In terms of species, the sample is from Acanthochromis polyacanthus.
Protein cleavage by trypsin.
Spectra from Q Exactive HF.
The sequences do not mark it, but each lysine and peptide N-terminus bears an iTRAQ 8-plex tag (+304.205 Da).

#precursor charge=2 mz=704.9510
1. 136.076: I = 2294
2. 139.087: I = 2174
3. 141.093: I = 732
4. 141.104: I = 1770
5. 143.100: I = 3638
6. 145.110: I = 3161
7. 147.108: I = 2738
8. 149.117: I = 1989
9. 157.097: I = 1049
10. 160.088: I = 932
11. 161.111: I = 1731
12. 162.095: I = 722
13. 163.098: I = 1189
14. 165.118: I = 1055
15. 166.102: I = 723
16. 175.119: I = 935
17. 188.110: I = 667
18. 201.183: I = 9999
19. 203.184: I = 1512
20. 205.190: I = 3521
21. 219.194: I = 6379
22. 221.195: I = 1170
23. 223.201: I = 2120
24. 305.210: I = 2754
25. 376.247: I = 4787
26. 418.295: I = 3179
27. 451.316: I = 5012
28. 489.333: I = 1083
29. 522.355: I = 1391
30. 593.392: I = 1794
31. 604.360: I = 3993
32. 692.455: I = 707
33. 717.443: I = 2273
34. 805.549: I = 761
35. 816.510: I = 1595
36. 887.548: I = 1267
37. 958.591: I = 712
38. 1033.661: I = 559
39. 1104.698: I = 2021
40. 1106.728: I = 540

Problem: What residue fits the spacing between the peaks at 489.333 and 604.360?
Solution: The difference is 115.027, which corresponds to aspartate (D), residue mass 115.027.

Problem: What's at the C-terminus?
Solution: K = lysine.

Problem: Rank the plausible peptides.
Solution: ALDLVAAK
Confidence: 0.99

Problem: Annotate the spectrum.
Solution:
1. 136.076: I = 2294 n/a
2. 139.087: I = 2174 n/a
3. 141.093: I = 732 n/a
4. 141.104: I = 1770 n/a
5. 143.100: I = 3638 n/a
6. 145.110: I = 3161 n/a
7. 147.108: I = 2738 n/a
8. 149.117: I = 1989 n/a
9. 157.097: I = 1049 n/a
10. 160.088: I = 932 n/a
11. 161.111: I = 1731 n/a
12. 162.095: I = 722 n/a
13. 163.098: I = 1189 n/a
14. 165.118: I = 1055 n/a
15. 166.102: I = 723 n/a
16. 175.119: I = 935 n/a
17. 188.110: I = 667 n/a
18. 201.183: I = 9999 n/a
19. 203.184: I = 1512 n/a
20. 205.190: I = 3521 n/a
21. 219.194: I = 6379 n/a
22. 221.195: I = 1170 n/a
23. 223.201: I = 2120 n/a
24. 305.210: I = 2754 tag ion
25. 376.247: I = 4787 b1
26. 418.295: I = 3179 n/a
27. 451.316: I = 5012 y1
28. 489.333: I = 1083 b2
29. 522.355: I = 1391 y2
30. 593.392: I = 1794 y3
31. 604.360: I = 3993 b3
32. 692.455: I = 707 y4
33. 717.443: I = 2273 b4
34. 805.549: I = 761 y5
35. 816.510: I = 1595 b5
36. 887.548: I = 1267 b6
37. 958.591: I = 712 b7
38. 1033.661: I = 559 y7
39. 1104.698: I = 2021 n/a
40. 1106.728: I = 540 n/a

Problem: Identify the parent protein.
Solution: 26S proteasome non-ATPase regulatory subunit 3 (A0A3Q1G142), residues 186 to 193 (other genes whose proteins hold it: 1).

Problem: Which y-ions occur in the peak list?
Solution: y1, y2, y3, y4, y5 and y7.